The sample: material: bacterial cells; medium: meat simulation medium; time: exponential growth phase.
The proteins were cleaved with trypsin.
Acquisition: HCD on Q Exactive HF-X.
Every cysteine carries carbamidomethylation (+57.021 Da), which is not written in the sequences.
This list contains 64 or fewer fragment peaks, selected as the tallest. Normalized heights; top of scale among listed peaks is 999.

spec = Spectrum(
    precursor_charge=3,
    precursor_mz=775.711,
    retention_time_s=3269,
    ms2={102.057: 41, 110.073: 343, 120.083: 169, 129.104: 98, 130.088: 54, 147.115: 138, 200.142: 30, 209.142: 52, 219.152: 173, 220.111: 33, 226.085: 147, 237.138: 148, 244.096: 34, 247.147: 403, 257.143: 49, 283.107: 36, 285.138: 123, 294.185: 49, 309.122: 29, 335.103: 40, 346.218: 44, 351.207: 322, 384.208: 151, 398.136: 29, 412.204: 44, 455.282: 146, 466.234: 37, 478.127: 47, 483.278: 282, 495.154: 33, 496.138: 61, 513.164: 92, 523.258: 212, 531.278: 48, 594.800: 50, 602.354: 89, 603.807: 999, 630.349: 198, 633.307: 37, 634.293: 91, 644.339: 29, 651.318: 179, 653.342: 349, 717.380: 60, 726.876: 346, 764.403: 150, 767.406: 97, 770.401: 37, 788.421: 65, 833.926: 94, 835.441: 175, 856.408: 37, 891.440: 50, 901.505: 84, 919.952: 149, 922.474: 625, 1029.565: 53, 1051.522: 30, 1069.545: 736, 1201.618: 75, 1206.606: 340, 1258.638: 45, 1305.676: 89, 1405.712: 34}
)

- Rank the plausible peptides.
  TRENGEDVFAHFSAIQGDGFK (prob. 0.99)

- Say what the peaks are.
  603.807 [y11++] | 1069.545 [y10] | 922.474 [y9] | 247.147 [internal VF] | 110.073 [immonium H] | 1206.606 [y11] | 351.207 [y3] | 523.258 [y5] | 651.318 [y6] | 835.441 [y8] | 219.152 [internal VF-CO] | 120.083 [immonium F] | 764.403 [y7] | 226.085 [internal EN-H2O] | 147.115 [y1] | 285.138 [internal HF] | 129.104 [y1-H2O] | 634.293 [y6-NH3] | 130.088 [y1-NH3] | 594.800 [y11-H2O++] | 294.185 [y2] | 257.143 [internal HF-CO] | 102.057 [immonium E] | 633.307 [y6-H2O] | 466.234 [y4] | 244.096 [internal EN]

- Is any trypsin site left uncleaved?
  1 skipped, after R2.

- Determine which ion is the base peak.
  The m/z 603.807 peak is y11++, meaning the last 11 residues (HFSAIQGDGFK), charge 2+.

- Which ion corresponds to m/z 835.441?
  mz=835.441; ion=y8; description=the last 8 residues (AIQGDGFK), charge 1+

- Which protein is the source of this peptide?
  Cold-shock protein (KII88_07250, A0AB35G037, Leuconostoc gelidum), residues 19 to 39.